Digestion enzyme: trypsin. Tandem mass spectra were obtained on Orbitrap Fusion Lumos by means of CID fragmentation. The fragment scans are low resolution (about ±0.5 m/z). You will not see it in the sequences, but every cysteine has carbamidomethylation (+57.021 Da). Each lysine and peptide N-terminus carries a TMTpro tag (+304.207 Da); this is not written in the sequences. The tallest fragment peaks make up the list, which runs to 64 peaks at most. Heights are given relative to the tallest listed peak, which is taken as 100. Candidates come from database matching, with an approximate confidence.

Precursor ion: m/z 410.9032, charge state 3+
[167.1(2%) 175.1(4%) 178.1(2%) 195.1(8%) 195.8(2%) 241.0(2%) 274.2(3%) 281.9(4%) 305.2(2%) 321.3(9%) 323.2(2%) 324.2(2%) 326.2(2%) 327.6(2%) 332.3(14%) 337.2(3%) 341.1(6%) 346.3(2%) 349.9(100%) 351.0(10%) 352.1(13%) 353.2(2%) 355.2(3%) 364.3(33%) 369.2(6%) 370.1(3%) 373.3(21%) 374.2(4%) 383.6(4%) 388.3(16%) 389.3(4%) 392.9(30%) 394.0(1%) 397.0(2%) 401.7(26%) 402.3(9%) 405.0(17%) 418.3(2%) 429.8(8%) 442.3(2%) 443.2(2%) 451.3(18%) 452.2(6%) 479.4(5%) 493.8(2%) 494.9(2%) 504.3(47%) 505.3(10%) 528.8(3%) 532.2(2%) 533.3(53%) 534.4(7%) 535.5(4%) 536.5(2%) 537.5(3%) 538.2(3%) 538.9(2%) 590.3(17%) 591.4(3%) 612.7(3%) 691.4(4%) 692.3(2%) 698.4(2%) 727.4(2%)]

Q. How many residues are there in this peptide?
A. Residue count: 8.

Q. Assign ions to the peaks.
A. {"y1": 175.1, "y2": 274.2, "y3": 373.3, "y4": 504.3, "y5^2": 321.3, "y6^2": 349.9, "b2": 533.3, "b3": 590.3, "b4^2": 364.3, "b5^2": 429.8, "b6^2": 479.4, "b7^2": 528.8, "precursor-H2O^3": 405.0, "y3 M+1": 374.2, "b2 M+1": 534.4, "b3 M+1": 591.4}

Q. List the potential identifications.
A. LDGHMVVR, high